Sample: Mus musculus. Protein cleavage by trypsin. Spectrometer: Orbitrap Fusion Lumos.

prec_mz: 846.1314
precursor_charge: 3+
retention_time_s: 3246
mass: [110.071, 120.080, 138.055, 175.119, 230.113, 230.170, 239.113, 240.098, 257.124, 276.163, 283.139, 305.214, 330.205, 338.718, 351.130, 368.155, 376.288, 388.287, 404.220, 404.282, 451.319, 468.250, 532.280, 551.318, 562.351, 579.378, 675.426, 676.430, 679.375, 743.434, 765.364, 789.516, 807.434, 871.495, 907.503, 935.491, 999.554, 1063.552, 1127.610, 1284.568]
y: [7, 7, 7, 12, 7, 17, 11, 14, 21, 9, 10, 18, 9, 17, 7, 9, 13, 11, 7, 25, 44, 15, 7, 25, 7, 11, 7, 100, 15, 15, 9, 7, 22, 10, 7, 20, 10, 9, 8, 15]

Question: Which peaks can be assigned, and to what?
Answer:
ion	m/z
y1 +K(tmtpro)	451.319
y2 +Q	579.378
y3 +P	676.430
y3²⁺	338.718
y4 +L	789.516
b1 +(tmtpro)-V	404.282
b2 +M(ox)	551.318
b3 +Q	679.375
b4 +Q	807.434
b5 +Q	935.491
b6 +Q	1063.552
y2-NH3	562.351
y3-NH3²⁺	330.205
b4-CH4SO	743.434
b5-CH4SO	871.495
b6-CH4SO	999.554
b7-CH4SO	1127.610
a1	376.288
a5	907.503
int(TQ)	230.113
int(QQ)	257.124
cleaved tag	305.214

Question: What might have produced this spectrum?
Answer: (tmtpro)-VM(ox)QQQQQATQQQLPQK(tmtpro) (confident)

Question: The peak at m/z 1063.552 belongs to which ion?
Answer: The ion b6 accounts for m/z 1063.552: the first 6 residues (VMQQQQ), charge 1+.

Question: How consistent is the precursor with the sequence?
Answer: Error 0.0 ppm vs. calculated m/z 846.1314.

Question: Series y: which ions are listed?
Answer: y1, y2, y3 and y4.